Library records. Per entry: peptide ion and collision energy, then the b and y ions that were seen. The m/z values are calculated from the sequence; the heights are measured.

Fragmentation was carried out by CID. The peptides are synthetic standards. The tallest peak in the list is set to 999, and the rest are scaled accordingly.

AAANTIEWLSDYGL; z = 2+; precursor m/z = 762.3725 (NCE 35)
328.162 20 b4
352.187 100 y3
429.209 30 b5
467.214 100 y4
542.293 270 b6
554.246 799 y5
667.330 679 y6
671.336 340 b7
853.409 689 y7
857.415 400 b8
970.499 999 b9
982.452 719 y8
1057.531 140 b10
1095.536 60 y9
1172.558 130 b11
1196.583 40 y10
1310.626 40 y11
1335.622 180 b12
1392.643 70 b13

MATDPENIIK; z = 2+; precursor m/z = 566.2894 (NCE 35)
203.085 182 b2
260.197 61 y2
304.133 91 b3
357.213 121 y6 2+
419.159 333 b4
465.251 151 y8 2+
487.324 30 y4
500.769 61 y9 2+
713.419 969 y6
828.446 333 y7
872.382 91 b8
929.494 999 y8
985.466 121 b9
1000.531 182 y9

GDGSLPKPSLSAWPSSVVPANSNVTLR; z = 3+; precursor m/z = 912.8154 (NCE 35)
389.251 30 y3
430.193 10 b5
486.267 90 y9 2+
535.801 30 y10 2+
648.833 30 b13 2+
655.341 20 b7
689.394 20 y6
697.359 20 b14 2+
720.894 220 y14 2+
740.875 20 b15 2+
784.391 10 b16 2+
803.437 40 y7
813.934 50 y15 2+
833.925 200 b17 2+
874.474 250 y8
883.460 629 b18 2+
971.527 999 y9
1024.526 20 b21 2+
1068.042 10 b22 2+
1070.595 360 y10
1110.579 40 b12
1125.063 40 b23 2+
1154.126 20 y22 2+
1169.664 40 y11
1174.598 20 b24 2+
1225.122 10 b25 2+
1256.696 10 y12
1281.664 10 b26 2+
1282.695 20 y25 2+
1296.658 170 b13
1343.728 20 y13
1440.781 60 y14
1666.844 20 b17
1765.912 30 b18

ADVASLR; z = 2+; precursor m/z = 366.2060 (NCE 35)
175.119 50 y1
187.071 290 b2
273.174 290 y5 2+
286.140 380 b3
288.203 60 y2
330.687 30 y6 2+
357.177 999 b4
375.235 490 y3
444.209 40 b5
446.272 829 y4
545.341 779 y5
557.293 20 b6
660.367 20 y6

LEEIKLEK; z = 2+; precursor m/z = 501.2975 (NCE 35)
147.113 30 y1
243.134 410 b2
259.171 20 y4 2+
276.155 30 y2
372.177 180 b3
380.234 90 y6 2+
389.239 140 y3
444.755 240 y7 2+
485.261 80 b4
517.334 150 y4
613.356 70 b5
630.419 300 y5
726.440 50 b6
759.461 999 y6
855.482 150 b7
888.504 140 y7

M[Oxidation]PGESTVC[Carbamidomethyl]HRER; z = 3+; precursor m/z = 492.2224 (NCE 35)
175.119 55 y1
245.095 139 b2
379.180 55 y5 2+
428.714 83 y6 2+
431.159 55 b4
479.238 361 y7 2+
522.754 333 y8 2+
587.275 361 y9 2+
615.786 999 y10 2+
619.239 28 b6
650.774 83 b11 2+
664.312 721 y11 2+

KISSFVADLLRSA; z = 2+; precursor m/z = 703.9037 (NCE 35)
242.186 40 b2
329.218 40 b3
333.188 100 y3
416.250 30 b4
446.272 100 y4
481.271 10 b9 2+
537.813 10 b10 2+
539.798 20 y10 2+
559.356 589 y5
563.319 110 b5
583.314 20 y11 2+
615.864 440 b11 2+
639.856 40 y12 2+
659.380 450 b12 2+
662.387 190 b6
674.383 290 y6
733.424 90 b7
745.420 569 y7
844.489 509 y8
848.451 360 b8
961.535 80 b9
991.557 240 y9
1074.619 110 b10
1078.589 210 y10
1165.621 999 y11
1278.705 330 y12

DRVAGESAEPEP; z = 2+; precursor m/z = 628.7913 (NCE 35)
245.113 10 y2
342.166 659 y3
371.204 40 b3
442.241 30 b4
458.212 20 b9 2+
471.209 70 y4
499.262 70 b5
506.738 30 b10 2+
542.246 40 y5
571.260 380 b11 2+
715.337 40 b7
786.374 100 b8
886.379 50 y9
915.417 999 b9
985.447 10 y10
1012.469 60 b10
1141.512 569 b11